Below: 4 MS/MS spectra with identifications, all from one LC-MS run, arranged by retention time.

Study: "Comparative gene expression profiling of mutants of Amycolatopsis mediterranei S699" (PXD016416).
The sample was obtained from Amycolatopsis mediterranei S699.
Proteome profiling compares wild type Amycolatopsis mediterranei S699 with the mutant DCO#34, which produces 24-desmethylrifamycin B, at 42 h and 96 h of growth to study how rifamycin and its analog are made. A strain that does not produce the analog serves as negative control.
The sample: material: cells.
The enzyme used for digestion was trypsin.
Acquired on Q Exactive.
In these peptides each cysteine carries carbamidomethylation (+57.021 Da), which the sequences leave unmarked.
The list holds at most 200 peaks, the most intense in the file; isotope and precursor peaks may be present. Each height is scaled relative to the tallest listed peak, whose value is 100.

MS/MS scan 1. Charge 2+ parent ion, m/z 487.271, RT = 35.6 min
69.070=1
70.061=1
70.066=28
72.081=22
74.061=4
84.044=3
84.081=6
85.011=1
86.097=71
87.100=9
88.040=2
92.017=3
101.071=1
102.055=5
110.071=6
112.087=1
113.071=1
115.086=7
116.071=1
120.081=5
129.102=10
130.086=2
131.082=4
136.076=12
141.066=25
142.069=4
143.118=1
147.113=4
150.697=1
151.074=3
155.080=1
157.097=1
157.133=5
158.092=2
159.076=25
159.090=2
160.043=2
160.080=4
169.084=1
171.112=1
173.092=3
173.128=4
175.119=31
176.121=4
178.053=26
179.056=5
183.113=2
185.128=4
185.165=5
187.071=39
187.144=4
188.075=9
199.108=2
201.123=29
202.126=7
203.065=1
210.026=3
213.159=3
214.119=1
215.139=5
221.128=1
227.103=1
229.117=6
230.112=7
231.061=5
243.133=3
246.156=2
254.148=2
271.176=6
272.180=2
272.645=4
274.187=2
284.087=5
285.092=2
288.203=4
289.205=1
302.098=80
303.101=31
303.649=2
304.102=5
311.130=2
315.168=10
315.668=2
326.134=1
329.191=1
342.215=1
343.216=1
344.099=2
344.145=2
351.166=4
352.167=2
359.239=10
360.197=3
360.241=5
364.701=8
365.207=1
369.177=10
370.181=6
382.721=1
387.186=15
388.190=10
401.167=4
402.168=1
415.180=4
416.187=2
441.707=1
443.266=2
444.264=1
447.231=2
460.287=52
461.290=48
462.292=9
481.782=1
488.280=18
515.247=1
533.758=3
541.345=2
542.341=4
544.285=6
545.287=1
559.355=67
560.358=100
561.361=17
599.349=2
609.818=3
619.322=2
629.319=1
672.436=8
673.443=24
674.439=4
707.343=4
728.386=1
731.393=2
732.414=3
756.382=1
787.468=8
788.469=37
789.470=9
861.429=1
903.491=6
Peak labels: V immonium at 72.081, T immonium at 74.061, L/I immonium at 86.097, L/I immonium+i at 87.100, D immonium at 88.040, R-17 immonium at 112.087, TA-18 internal at 155.080, AI-28 internal at 157.133, y1-17 at 158.092, a2 at 159.076, a2+i at 160.080, TA internal at 173.092, VT-28 internal at 173.128, y1 at 175.119, y1+i at 176.121, VT-18 internal at 183.113, AI internal at 185.128, IV-28 internal at 185.165, b2 at 187.071, b2+i at 188.075, VT internal at 201.123, VT internal+i at 202.126, DD-28 internal at 203.065, IV internal at 213.159, DI internal at 229.117, DD internal at 231.061, y2-17 at 271.176, y2-17+i at 272.180, b3-18 at 284.087, b3-18+i at 285.092, y2 at 288.203, y2+i at 289.205, b3 at 302.098, b3+i at 303.101, b3+2i at 304.102, y3-17 at 342.215, DDI internal at 344.145, y3 at 359.239, y3+i at 360.241, a4 at 387.186, b4 at 415.180, b4+i at 416.187, y4 at 460.287, y5-18 at 541.345, y5 at 559.355, y6 at 672.436, y7 at 787.468
Peptide call: ADDIVTAIR
Assignment confidence: 99%
Monoisotopic mass: 972.5240 Da; Protein's organism: Amycolatopsis mediterranei; Order not shown by the fragments: A1-D2

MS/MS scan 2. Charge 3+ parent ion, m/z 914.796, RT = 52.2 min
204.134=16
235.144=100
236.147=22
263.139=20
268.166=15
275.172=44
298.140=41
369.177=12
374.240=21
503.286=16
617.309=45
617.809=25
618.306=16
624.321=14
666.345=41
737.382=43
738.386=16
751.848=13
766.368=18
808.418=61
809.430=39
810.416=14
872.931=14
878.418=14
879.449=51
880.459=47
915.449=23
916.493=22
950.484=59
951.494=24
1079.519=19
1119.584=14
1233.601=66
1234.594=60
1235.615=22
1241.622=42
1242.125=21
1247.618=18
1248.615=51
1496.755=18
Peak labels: y2 at 204.134, a2 at 235.144, a2+i at 236.147, b2 at 263.139, VPA internal at 268.166, y3 at 275.172, PAE internal at 298.140, PAEA internal at 369.177, y4 at 374.240, y5 at 503.286, y13(2+) at 624.321, y6 at 666.345, y7 at 737.382, y7+i at 738.386, y8 at 808.418, y9 at 879.449, y9+i at 880.459, y10 at 950.484, y10+i at 951.494, y11 at 1079.519, y13 at 1247.618
Peptide call: YVPAVTLLHDAEADPAEAAAAYEVAGK
Assignment confidence: 90%
Monoisotopic mass: 2741.3548 Da; Protein's organism: Amycolatopsis mediterranei; Order not shown by the fragments: Y1-V2, P3-D14, P15-A16, G26-K27

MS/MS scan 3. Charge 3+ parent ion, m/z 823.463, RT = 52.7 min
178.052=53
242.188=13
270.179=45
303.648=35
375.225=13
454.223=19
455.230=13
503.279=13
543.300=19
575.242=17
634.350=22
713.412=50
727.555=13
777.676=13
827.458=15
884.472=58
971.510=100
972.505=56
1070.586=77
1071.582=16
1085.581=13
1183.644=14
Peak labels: a3 at 242.188, b3 at 270.179, y3 at 375.225, y4 at 503.279, b11(2+) at 543.300, PGAYAD internal at 575.242, b13-18(2+) at 634.350, y6 at 713.412, y7 at 827.458, y8 at 884.472, y9 at 971.510, y10 at 1070.586, y10+i at 1071.582, b11 at 1085.581, y11 at 1183.644
Peptide call: IGVLKPGAYADLSLVSGNPLQDIK
Assignment confidence: 90%
Monoisotopic mass: 2467.3686 Da; Protein's organism: Amycolatopsis mediterranei; Order not shown by the fragments: I1-V3, L4-D11, L12-S13, P19-L20, D22-K24

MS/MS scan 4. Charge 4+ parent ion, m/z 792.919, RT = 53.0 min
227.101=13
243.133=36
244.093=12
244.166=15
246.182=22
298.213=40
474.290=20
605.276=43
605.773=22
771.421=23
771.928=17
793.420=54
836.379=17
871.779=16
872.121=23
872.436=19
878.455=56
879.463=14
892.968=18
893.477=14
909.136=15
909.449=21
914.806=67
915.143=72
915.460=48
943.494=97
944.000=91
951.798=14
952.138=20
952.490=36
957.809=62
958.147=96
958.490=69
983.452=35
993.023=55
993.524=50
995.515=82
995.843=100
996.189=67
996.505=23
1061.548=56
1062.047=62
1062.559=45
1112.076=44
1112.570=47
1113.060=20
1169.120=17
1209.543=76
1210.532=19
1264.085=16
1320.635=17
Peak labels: LE internal at 243.133, EN internal at 244.093, y2 at 246.182, b3 at 298.213, y4 at 474.290, y14(2+) at 771.421, y14(2+)+i at 771.928, y24(3+) at 871.779, y24(3+)+i at 872.121, y17(2+) at 892.968, y17(2+)+i at 893.477, y25(3+) at 914.806, y25(3+)+i at 915.143, y18(2+) at 943.494, y18(2+)+i at 944.000, y26(3+) at 957.809, y26(3+)+i at 958.147, y26(3+)+2i at 958.490, y19(2+) at 993.023, y19(2+)+i at 993.524, y27(3+) at 995.515, y27(3+)+i at 995.843, y20(2+) at 1061.548, y20(2+)+i at 1062.047, y21(2+) at 1112.076, y21(2+)+i at 1112.570
Peptide call: ALLEENYLTHVTGADLTRPAETLADEVVK
Assignment confidence: 90%
Monoisotopic mass: 3167.6350 Da; Protein's organism: Amycolatopsis mediterranei; Order not shown by the fragments: A1-L2, N6-L8, G13-D15, L16-D25, E26-V27, V28-K29